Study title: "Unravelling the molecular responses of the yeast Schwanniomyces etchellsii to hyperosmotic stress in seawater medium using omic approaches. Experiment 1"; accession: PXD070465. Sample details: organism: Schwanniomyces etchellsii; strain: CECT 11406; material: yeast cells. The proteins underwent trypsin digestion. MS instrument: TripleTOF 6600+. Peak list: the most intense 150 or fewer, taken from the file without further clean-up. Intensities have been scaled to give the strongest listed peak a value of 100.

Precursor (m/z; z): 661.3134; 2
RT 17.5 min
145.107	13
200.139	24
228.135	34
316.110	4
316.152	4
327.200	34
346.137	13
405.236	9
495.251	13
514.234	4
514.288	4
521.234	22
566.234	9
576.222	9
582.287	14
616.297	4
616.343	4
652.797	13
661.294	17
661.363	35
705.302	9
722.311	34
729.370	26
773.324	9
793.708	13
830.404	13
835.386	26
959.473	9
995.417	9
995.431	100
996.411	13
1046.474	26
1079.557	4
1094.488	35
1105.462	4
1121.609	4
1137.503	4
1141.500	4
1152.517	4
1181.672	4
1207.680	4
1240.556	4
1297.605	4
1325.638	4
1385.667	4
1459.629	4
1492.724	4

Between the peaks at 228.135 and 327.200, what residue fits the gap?
The gap is 99.065, which matches valine (V), residue mass 99.068.

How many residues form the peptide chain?
11 residues in total.

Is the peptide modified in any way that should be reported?
Yes. What should be reported: carbamidomethylation on C4.

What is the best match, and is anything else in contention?
#1 NLVC(cam)LSNMNEK - 99%

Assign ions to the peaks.
a2 at 200.139; b2 at 228.135; b3 at 327.200; y4 at 521.234; p-NH3++ at 652.797; y6 at 722.311; y7 at 835.386; y8 at 995.431; b9 at 1046.474; y9 at 1094.488